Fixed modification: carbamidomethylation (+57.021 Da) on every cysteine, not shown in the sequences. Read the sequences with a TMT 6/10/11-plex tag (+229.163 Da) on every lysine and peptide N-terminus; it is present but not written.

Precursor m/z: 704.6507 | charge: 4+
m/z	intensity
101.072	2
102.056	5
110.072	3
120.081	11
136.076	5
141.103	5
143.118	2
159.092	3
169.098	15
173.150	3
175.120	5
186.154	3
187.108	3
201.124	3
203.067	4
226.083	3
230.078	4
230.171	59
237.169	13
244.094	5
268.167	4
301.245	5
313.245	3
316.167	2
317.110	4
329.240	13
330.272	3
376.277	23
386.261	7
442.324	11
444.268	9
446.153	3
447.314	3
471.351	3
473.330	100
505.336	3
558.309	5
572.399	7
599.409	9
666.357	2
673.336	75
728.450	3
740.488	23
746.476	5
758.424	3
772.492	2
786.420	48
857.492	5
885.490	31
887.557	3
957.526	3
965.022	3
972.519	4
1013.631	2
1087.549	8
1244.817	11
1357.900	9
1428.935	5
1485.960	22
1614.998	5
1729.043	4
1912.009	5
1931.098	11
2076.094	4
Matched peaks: 376.277: y1 | 473.330: y2 | 237.169: y2++ | 572.399: y3 | 740.488: y5 | 887.557: y6 | 1244.817: y7 | 1357.900: y8 | 1428.935: y9 | 1485.960: y10 | 1614.998: y11 | 1729.043: y12 | 1931.098: y14 | 329.240: b1 | 444.268: b2 | 558.309: b3 | 673.336: b4 | 786.420: b5 | 885.490: b6 | 972.519: b7 | 1087.549: b8 | 965.022: b14++ | 2076.094: b15 | 1912.009: b14-NH3 | 301.245: a1 | 758.424: a5 | 857.492: a6 | 141.103: int(PA-CO) | 169.098: int(PA) | 187.108: int(VS) | 203.067: int(SD) | 226.083: int(NE-H2O) | 230.078: int(DN) | 244.094: int(NE) | 268.167: int(PAV) | 316.167: int(FPA) | 317.110: int(SDN) | 446.153: int(SDNE) | 471.351: int(LK) | 505.336: int(KF) | 599.409: int(GALK) | 102.056: imm. E | 120.081: imm. F | 230.171: tag ion
Top candidate: VDNDLVSDNEGALKFPAVPK (99%)
Modified residues: only the fixed ones; Elemental formula: C118[13C]12H210N27[15N]3O38; Monoisotopic mass: 2814.5736 Da; Mass error: +0.0 ppm; Matched intensity: 89%; Bonds covered: 18 of 19; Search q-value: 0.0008; Protein match: Dihydrolipoyl dehydrogenase (odhL, P52992); Location: 164-183; Taxon: Cupriavidus necator

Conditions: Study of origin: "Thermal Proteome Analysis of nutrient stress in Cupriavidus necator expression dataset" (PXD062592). This sample is of Cupriavidus necator H16 origin. The sample: strain: H16; material: cells. The proteins were cleaved with trypsin. Spectra from Q Exactive. Peaks come from MaxQuant's processed lists, in which most multiply charged fragments are given as 1+.